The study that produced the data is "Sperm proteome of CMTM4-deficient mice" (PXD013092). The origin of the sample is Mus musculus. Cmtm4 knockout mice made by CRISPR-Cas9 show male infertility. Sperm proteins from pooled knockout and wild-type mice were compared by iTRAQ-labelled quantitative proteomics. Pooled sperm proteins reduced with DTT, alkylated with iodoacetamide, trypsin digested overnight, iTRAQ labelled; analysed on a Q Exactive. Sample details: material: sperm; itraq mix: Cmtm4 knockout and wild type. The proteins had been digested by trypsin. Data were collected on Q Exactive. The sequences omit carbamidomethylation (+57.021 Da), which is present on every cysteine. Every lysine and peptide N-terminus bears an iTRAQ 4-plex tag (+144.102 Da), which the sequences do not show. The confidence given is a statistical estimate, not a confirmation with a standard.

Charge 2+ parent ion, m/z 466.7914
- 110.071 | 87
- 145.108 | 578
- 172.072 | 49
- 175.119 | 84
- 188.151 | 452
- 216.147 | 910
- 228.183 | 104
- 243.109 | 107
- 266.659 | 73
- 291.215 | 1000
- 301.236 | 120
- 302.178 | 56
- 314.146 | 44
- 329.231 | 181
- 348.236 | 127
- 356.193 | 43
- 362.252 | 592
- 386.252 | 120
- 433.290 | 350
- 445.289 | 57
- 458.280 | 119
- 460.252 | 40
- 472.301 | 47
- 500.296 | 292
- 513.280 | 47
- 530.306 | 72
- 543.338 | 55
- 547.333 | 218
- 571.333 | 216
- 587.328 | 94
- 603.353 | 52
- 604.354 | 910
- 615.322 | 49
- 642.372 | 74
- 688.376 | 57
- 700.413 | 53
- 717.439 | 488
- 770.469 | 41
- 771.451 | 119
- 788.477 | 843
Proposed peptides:
1. AIGNAAK, 99%
Modifications: only the fixed ones; Elemental formula: C35[13C]6H73N11[15N]2O11; Mass error: -1.3 ppm; Share of listed intensity explained: 80%; Taxon: Mus musculus
Marked peaks:
145.108 intact tag
172.072 internal GN
188.151 a1
216.147 b1
243.109 internal GNA
291.215 y1
301.236 a2
314.146 internal GNAA
329.231 b2
356.193 internal IGNA
362.252 y2
386.252 b3
433.290 y3
458.280 p-NH3++
472.301 a4
500.296 b4
530.306 y4-NH3
543.338 a5
547.333 y4
571.333 b5
587.328 y5-NH3
604.354 y5
642.372 b6
700.413 y6-NH3
717.439 y6